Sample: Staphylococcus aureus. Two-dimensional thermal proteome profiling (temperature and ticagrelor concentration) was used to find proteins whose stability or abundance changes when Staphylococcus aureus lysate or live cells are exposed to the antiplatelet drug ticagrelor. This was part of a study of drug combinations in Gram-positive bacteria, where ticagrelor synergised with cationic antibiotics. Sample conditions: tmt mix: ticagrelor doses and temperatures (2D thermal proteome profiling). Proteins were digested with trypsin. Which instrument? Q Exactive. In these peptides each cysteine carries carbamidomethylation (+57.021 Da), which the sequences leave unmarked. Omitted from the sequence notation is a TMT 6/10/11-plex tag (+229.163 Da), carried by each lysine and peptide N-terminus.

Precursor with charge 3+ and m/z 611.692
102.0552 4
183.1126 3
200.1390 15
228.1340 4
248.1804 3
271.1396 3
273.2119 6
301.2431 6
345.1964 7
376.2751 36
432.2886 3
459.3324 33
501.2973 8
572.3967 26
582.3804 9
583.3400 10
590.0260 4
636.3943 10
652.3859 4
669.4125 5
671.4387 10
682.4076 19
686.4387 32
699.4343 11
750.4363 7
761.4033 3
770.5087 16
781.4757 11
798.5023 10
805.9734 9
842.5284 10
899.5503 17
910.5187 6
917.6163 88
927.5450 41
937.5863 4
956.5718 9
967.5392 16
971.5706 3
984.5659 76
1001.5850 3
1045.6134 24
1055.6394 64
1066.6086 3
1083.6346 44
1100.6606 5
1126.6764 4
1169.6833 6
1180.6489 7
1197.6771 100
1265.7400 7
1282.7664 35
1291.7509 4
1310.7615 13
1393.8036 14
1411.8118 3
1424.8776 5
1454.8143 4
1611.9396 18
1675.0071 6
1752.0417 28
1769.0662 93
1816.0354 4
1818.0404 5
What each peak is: 376.2751 = y1+ +K | 636.3943 = y3+ +IM[Oxidation] | 750.4363 = y4+ +N | 345.1964 = b1+ +D | 501.2973 = b2+ +R | 699.4343 = b4+ +VV | 798.5023 = b5+ +V | 927.5450 = b6+ +E | 984.5659 = b7+ +G | 1083.6346 = b8+ +V | 1197.6771 = b9+ +N | 1310.7615 = b10+ +I | 572.3967 = y3-CH4SO+ | 686.4387 = y4-CH4SO+ | 842.5284 = y6-CH4SO+ | 971.5706 = y7-CH4SO+ | 1424.8776 = y11-CH4SO+ | 583.3400 = b3-NH3+ | 682.4076 = b4-NH3+ | 781.4757 = b5-NH3+ | 910.5187 = b6-NH3+ | 967.5392 = b7-NH3+ | 1066.6086 = b8-NH3+ | 1180.6489 = b9-NH3+ | 1393.8036 = b11-CH4SO+ | 671.4387 = a4+ | 770.5087 = a5+ | 899.5503 = a6+ | 956.5718 = a7+ | 1055.6394 = a8+ | 1169.6833 = a9+ | 1282.7664 = a10+ | 271.1396 = int(GVN) | 102.0552 = immonium E
Candidate peptides:
- DRVVVEGVNIM[Oxidation]K [99%]
Formula: C74[13C]8H143N19[15N]2O23S
Theoretical neutral mass: 1832.0595 Da
Share of listed intensity explained: 63%
Cleavages seen: 10 of 11
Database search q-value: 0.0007
Species: Staphylococcus aureus
Residues the ladder does not order: none